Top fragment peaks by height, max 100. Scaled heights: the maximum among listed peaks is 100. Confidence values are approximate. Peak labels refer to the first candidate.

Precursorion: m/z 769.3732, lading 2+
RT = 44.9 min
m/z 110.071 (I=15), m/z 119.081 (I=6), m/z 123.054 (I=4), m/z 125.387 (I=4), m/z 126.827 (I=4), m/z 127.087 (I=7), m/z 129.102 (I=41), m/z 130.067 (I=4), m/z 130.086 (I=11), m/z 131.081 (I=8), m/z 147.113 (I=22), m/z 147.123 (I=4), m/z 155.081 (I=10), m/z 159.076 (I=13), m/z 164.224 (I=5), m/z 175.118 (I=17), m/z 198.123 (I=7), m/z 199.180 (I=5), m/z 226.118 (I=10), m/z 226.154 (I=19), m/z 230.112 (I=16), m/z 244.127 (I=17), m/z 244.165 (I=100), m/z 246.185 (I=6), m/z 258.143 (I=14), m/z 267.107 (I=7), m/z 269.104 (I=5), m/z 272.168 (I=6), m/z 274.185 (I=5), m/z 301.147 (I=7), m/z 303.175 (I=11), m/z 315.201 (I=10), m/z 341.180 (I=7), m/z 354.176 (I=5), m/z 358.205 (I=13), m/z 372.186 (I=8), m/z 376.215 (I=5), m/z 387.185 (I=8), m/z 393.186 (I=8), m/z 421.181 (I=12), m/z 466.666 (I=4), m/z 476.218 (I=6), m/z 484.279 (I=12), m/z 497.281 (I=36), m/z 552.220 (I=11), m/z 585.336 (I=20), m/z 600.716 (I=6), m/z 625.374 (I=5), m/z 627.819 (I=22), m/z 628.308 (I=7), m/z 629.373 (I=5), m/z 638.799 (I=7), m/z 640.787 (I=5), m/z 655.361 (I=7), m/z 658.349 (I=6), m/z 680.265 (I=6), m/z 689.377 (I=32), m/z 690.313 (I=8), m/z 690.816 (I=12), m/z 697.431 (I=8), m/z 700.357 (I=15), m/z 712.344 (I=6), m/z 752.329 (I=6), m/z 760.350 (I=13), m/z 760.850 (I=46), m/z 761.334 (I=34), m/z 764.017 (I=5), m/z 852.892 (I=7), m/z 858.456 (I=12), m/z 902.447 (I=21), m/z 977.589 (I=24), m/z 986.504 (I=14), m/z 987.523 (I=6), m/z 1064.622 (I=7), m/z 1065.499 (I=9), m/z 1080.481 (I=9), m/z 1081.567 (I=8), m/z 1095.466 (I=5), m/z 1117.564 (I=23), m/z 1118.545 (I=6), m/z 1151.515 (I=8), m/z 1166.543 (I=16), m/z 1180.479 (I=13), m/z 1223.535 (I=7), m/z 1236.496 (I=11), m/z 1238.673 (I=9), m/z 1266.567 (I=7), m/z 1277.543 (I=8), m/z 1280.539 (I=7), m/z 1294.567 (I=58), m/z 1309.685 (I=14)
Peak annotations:
147.113  y1
244.165  y2
315.201  y3
658.349  y6
858.456  y8
1117.564  y10
627.819  y11++
155.081  b2
421.181  b4
552.220  b5
1223.535  b11
1294.567  b12
129.102  y1-H2O
130.086  y1-NH3
226.154  y2-H2O
1277.543  b12-NH3
638.799  b12-H2O++
127.087  a2
393.186  a4
760.850  precursor-NH3++
110.071  immonium H
Top hit: GPEHMQSLSQQAPK
Conf.: 0.99
PTMs: none; Backbone bonds with an ion: 9 of 13; Observed mass: 1536.732 Da
Likely interfering peptide: TQASSSPAALKPPAGR, charge 2, m/z 769.92; its peaks: y1 175.118, b2 230.112, b3 301.147, y3 303.175, y5 497.281, y6 625.374, y10 977.589, y11 1064.622, y13 1238.673

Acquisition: Species listed for the study: Homo sapiens and Mus musculus. Proteins were digested with trypsin. Tandem mass spectra were obtained on Q Exactive.